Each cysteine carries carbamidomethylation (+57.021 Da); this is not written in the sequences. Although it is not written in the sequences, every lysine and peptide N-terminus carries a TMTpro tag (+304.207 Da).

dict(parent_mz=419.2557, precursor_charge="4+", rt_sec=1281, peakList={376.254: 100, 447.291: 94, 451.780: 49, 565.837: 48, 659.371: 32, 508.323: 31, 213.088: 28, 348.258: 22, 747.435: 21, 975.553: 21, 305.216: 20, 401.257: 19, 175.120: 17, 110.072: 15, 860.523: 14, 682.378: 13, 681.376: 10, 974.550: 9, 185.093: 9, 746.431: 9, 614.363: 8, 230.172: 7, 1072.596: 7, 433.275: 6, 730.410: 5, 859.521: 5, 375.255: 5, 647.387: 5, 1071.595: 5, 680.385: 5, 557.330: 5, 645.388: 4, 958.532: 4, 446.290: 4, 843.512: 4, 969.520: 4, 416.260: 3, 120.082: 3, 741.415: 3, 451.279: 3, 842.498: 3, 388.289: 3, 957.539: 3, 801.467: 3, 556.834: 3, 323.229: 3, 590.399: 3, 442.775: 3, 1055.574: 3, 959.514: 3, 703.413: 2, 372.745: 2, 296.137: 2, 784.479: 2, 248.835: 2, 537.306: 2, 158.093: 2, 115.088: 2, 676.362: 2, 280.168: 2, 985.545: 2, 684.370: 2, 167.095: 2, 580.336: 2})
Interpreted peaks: 175.12 [y1], 372.75 [y3(2+)], 248.84 [y3(3+)], 401.26 [y4(2+)], 451.78 [y5(2+)], 508.32 [y6(2+)], 565.84 [y7(2+)], 614.36 [y8(2+)], 376.25 [b1], 447.29 [b2], 659.37 [b4], 158.09 [y1-NH3], 590.40 [y2-NH3], 784.48 [y4-NH3], 442.78 [y5-H2O(2+)], 556.83 [y7-H2O(2+)], 348.26 [a1], 185.09 [internal PD-CO], 213.09 [internal PD], 296.14 [internal TGH], 110.07 [imm(H)], 305.22 [cleaved tag]
Suggested sequence: AAPDITGHKR - 0.99
PTMs: only the fixed ones | Matched intensity: 70% | Bond coverage: 8 of 9 | Source protein: Neuroplastin (Nptn, P97300) | Residues the ladder does not order: H8-K9

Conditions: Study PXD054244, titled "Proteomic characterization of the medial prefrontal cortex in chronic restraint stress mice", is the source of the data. Species: Mus musculus. Medial prefrontal cortex lysed in SDS buffer with protease inhibitors, reduced with DTT, alkylated with iodoacetamide, acetone precipitated, digested, TMT labelled; LC-MS/MS on Orbitrap Fusion Lumos. The sample: material: medial prefrontal cortex. The digestion used trypsin. Note that the instrument was Orbitrap Fusion Lumos.